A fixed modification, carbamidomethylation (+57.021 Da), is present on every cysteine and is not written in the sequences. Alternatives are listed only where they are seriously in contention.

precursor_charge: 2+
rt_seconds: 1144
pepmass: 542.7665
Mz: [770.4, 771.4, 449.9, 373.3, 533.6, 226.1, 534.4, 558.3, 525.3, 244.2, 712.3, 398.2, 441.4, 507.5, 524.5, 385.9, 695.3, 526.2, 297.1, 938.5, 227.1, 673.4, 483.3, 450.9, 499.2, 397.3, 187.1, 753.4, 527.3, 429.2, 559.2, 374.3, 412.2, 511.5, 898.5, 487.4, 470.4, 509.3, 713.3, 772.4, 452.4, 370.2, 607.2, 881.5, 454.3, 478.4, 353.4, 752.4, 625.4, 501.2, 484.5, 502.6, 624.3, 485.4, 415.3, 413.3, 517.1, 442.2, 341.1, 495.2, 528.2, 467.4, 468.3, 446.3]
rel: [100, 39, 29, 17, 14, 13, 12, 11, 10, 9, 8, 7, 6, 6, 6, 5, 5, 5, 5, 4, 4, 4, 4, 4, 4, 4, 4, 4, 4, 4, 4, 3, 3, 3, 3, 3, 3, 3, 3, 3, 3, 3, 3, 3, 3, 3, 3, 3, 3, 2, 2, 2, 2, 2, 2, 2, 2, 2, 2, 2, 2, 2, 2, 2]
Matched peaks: [(297.1, "b3-18"), (373.3, "y3"), (374.3, "y3 iso1"), (412.2, "b4-18"), (452.4, "y4-18"), (487.4, "b5"), (509.3, "y5-18"), (533.6, "parent-18^2"), (558.3, "b6"), (559.2, "b6 iso1"), (695.3, "b8-17"), (712.3, "b8"), (713.3, "b8 iso1"), (752.4, "y8-18"), (753.4, "y8-17"), (770.4, "y8"), (771.4, "y8 iso1")]
Possible sequences:
1. QVSDGAGPPEK (0.95)
Mods: none; Elemental formula: C45H73N13O18; Error: -1.1 ppm; Bond coverage: 4 of 10; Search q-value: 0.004; Order not shown by the fragments: Q1-S3, D4-G5, G7-P8, P9-K11

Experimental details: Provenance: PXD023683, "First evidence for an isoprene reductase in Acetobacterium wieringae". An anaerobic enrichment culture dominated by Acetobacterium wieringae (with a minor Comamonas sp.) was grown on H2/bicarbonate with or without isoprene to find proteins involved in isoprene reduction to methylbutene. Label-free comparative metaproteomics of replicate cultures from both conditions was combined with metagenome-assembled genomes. Sample details: organism: enrichment culture (Acetobacterium wieringae and Comamonas sp.); material: cells; medium: H2/bicarbonate minimal medium; treatment: isoprene; time: 10 days. Digestion: trypsin. These are HCD spectra acquired on Orbitrap Fusion Lumos. The fragment scans are low resolution (about ±0.5 m/z).